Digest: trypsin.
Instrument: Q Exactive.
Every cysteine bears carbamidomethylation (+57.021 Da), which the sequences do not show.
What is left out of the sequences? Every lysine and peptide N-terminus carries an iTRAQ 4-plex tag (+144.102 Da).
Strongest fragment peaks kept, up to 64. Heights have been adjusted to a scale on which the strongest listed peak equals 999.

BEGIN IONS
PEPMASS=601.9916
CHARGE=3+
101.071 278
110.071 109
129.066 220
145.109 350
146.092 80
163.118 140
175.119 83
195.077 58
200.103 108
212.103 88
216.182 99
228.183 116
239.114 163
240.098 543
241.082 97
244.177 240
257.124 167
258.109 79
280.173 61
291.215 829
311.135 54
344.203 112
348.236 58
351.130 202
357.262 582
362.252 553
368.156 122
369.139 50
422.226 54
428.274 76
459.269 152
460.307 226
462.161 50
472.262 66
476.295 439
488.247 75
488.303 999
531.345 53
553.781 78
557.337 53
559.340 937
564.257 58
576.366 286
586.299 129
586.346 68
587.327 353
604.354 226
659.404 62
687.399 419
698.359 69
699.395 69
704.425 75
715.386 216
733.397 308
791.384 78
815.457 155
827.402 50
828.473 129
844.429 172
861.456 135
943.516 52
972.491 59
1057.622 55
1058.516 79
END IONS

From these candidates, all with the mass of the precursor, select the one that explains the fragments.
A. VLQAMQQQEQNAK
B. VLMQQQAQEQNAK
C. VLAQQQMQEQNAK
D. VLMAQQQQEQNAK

D, i.e. VLMAQQQQEQNAK.

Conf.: almost certain, 99%
Labelled peaks: 488.30 b3, 559.34 b4, 291.22 y1, 357.26 b2, 362.25 y2, 240.10 int QE-18, 476.30 y3, 687.40 b5, 587.33 y4-17, 145.11 whole tag, 733.40 y5, 101.07 Imm-Q, 244.18 b1, 604.35 y4, 460.31 a3, 715.39 y5-18, 844.43 y6-17, 257.12 int QQ, 815.46 b6, 459.27 y3-17, 861.46 y6, 200.10 int AQ, 216.18 a1, 258.11 int QE, 586.35 y4-18, 659.40 a5, 972.49 y7-17, 422.23 y6-18^2, 531.35 a4, 943.52 b7